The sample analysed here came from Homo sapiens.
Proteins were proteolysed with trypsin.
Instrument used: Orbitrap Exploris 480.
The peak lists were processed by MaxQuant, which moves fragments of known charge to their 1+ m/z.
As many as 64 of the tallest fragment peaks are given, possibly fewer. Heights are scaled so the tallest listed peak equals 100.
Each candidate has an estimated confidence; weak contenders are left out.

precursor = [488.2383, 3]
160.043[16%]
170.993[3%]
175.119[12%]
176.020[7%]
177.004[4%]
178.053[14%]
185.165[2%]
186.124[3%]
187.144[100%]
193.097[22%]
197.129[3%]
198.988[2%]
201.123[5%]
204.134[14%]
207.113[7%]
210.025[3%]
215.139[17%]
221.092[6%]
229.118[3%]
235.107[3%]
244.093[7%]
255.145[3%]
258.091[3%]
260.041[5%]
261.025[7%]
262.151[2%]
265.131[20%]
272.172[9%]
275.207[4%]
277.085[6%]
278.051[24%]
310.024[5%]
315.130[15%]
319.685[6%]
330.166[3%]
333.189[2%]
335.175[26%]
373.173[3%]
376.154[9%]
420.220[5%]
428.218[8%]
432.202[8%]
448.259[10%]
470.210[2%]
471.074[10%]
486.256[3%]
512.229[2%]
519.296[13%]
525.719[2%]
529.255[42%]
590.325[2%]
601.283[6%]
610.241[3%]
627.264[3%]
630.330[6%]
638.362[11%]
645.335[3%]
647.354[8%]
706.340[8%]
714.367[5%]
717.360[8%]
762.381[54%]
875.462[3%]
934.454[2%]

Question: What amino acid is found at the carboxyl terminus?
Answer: R (arginine).

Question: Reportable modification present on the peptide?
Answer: Affirmative: carbamidomethylation on C10.

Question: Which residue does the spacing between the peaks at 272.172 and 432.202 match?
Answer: The step is 160.030; cysteine (C) with carbamidomethylation has residue mass 160.031 and matches it.

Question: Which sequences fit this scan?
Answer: GYIKEDLDPC(cam)PR
Conf.: 99%

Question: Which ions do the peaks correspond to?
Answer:
mz,ion
175.119,y1
193.097,a2
221.092,b2
255.145,y2-NH3
265.131,y4++
272.172,y2
373.173,internal-KED
432.202,y3
486.256,internal-IKED
512.229,y4-NH3
529.255,y4
706.340,b6
934.454,b8

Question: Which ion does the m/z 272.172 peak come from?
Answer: Assignment for m/z 272.172: y2, i.e. the last 2 residues (PR), charge 1+.

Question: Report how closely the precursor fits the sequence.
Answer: The computed m/z is 488.2380; the error is therefore +0.6 ppm.